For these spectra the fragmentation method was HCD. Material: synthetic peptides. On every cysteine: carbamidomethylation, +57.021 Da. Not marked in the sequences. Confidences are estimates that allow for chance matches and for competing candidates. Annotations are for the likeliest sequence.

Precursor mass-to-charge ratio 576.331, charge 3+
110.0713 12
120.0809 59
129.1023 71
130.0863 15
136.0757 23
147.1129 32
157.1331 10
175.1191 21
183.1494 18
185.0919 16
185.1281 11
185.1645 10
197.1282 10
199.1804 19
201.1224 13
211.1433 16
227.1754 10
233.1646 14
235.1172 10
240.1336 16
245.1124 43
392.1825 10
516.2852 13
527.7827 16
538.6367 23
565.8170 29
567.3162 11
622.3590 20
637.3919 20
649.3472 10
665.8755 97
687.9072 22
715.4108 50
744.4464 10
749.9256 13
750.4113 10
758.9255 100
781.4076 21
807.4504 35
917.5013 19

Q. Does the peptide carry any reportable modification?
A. No modifications to list.

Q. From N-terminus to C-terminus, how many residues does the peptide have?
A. Residue count: 16.

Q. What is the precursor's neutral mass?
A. (m/z − 1.00728) × 3 = 1725.971 Da.

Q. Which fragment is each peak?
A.
175.1191	y1 +R
516.2852	y9++
565.8170	y10++ +V
622.3590	y11++ +I
665.8755	y12++ +S
715.4108	y13++ +V
758.9255	y14++ +S
807.4504	y15++ +P
538.6367	y15+++
211.1433	b2 +LP
749.9256	y14-H2O++
750.4113	y14-NH3++
183.1494	a2
185.0919	int(PS)
199.1804	int(LI-CO)
201.1224	int(SI)
227.1754	int(LI)

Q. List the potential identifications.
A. LPSVSIVSNGSLIRER - 99%